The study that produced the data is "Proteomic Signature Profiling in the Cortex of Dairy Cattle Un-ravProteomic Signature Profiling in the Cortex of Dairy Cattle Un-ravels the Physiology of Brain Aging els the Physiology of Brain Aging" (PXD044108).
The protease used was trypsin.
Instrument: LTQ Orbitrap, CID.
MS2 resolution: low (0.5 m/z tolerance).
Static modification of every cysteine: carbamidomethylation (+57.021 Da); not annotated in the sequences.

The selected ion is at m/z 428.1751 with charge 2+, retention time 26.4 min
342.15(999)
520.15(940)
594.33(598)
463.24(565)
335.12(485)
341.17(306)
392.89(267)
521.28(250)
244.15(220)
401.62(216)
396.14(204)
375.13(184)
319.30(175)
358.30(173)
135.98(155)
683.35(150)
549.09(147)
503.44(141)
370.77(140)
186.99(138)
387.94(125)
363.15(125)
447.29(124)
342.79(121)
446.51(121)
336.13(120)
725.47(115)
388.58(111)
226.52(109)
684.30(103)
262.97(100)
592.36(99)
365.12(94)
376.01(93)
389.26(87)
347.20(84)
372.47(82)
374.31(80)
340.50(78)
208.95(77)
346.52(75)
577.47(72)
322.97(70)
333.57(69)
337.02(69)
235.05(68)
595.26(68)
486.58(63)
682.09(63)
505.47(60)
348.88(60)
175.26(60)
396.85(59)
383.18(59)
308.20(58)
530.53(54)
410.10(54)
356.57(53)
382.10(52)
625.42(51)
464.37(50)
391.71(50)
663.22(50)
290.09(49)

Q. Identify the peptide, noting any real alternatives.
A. GDYGQCR 0.99

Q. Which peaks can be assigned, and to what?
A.
imm(Y): 135.98
y1: 175.26
a3: 308.20
y2: 335.12
y5++: 342.15
b4-H2O: 375.13
y3: 463.24
y3 13C: 464.37
y4: 520.15
b6-H2O: 663.22
y5: 683.35

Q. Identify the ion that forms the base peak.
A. That peak, m/z 342.15, is y5++: the last 5 residues (YGQCR), charge 2+.

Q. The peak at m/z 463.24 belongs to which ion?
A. Peak at m/z 463.24, assigned y3: the last 3 residues (QCR), charge 1+.

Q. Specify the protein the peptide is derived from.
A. Stress-induced-phosphoprotein 1 (STIP1, Q3ZBZ8), residues 273 to 279; it is shared, with other genes numbering 1.

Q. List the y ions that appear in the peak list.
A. y1, y2, y3, y4 and y5.